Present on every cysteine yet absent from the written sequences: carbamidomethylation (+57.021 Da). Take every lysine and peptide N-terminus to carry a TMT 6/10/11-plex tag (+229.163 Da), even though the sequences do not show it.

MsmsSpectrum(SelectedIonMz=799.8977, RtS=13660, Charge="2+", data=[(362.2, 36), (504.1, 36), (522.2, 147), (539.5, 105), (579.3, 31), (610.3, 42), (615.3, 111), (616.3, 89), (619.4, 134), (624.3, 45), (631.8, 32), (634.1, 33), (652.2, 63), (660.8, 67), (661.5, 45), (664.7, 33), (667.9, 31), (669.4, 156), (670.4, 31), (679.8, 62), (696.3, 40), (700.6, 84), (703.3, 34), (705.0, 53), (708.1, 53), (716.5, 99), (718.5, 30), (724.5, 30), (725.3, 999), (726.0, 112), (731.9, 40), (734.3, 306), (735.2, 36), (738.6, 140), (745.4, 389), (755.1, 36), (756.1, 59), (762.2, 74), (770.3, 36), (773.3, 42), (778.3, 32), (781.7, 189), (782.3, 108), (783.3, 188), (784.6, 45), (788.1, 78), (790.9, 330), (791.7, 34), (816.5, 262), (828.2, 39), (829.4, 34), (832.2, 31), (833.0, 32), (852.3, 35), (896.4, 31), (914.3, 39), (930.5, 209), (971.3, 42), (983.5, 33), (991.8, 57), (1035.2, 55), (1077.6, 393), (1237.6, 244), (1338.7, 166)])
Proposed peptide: LDGTSLNFCTEL
P(correct): 99%
Chemical formula: C66[13C]4H112N15[15N]O24S | Calculated mass: 1597.7861 Da | Mass error: -3.3 ppm | Explained intensity: 34% | Cleavages seen: 7 of 11 | Organism: Rattus norvegicus | Measured neutral mass: 1597.781 Da | Order not shown by the fragments: L1-T4, E11-L12
What each peak is:
b8 1077.6
precursor-H2O^2 790.9
b6 816.5
b9 1237.6
b7 930.5
y6 783.3
b10 1338.7
y5 669.4
y4 522.2
y3 362.2
b5 703.3
y8 983.5
y7 896.4
y5 isotope 670.4

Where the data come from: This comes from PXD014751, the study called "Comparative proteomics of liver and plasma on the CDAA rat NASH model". Organism(s): Rattus norvegicus. Experimental condition: strain: Han Wistar (RjHan:WI); time: 12 weeks on diet; diet: CDAA and CSAA animals mixed in one TMT plex. Cleaved with trypsin. Spectra from Orbitrap Fusion Lumos, fragmentation method CID. Low-resolution MS/MS; allow 0.5 m/z on fragment masses.